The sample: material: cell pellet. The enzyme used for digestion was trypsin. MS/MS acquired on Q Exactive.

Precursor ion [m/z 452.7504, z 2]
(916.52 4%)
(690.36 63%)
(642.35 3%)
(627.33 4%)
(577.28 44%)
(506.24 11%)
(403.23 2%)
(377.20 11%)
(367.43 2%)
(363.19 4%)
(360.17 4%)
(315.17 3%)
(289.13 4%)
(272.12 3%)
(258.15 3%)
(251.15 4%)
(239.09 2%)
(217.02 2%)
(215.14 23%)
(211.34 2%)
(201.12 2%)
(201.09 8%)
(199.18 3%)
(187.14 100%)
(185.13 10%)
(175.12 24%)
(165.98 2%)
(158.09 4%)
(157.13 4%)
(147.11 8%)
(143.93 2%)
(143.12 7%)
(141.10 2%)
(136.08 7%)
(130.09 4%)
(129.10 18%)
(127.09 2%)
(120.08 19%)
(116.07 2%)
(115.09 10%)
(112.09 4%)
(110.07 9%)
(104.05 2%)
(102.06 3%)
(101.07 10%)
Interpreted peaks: 175.12: y1 +R, 377.20: y3 +AM, 506.24: y4 +E, 577.28: y5 +A, 690.36: y6 +L, 215.14: b2 +TL, 158.09: y1-NH3, 289.13: y2-NH3, 360.17: y3-NH3, 187.14: a2, 157.13: internal LA-CO, 185.13: internal LA, 201.09: internal AE, 272.12: internal AEA, 102.06: immonium E, 104.05: immonium M, 112.09: immonium R-NH3
Assignment: TLLAEAMR, high, 99%
Monoisotopic mass: 903.4848 Da
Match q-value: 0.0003
Observed mass: 903.486 Da
Stretches of unproven order: T1-L2, A6-M7